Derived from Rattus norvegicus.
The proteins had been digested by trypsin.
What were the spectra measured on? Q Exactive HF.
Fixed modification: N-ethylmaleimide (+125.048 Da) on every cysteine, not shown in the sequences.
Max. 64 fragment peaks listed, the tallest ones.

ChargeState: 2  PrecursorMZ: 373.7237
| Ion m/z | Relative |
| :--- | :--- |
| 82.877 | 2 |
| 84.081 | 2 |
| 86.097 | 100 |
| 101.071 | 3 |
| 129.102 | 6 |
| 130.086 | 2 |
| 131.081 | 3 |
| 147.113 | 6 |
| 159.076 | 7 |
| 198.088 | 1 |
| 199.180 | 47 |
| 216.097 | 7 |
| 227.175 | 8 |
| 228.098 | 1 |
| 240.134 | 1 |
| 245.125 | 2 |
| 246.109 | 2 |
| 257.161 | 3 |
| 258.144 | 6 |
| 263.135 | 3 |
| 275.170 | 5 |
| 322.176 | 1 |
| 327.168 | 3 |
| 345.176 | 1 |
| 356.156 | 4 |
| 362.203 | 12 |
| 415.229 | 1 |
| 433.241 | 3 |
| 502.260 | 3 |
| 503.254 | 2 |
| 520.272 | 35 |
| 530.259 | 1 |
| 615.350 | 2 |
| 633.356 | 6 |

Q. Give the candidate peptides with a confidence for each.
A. LLSASQK
Posterior probability: 99%
Also possible: none close

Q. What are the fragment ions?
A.
y1	147.113
y2	275.170
y3	362.203
y4	433.241
y5	520.272
y6	633.356
b2	227.175
y1-18	129.102
y1-17	130.086
y2-18	257.161
y2-17	258.144
y3-17	345.176
y4-18	415.229
y5-18	502.260
y6-18	615.350
a2	199.180
internal SA-28	131.081
internal SA	159.076
internal SQ-18	198.088
internal SQ	216.097
internal SAS-18	228.098
internal SAS	246.109
Imm-K-17	84.081
Imm-L/I	86.097
Imm-Q	101.071

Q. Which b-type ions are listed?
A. b2.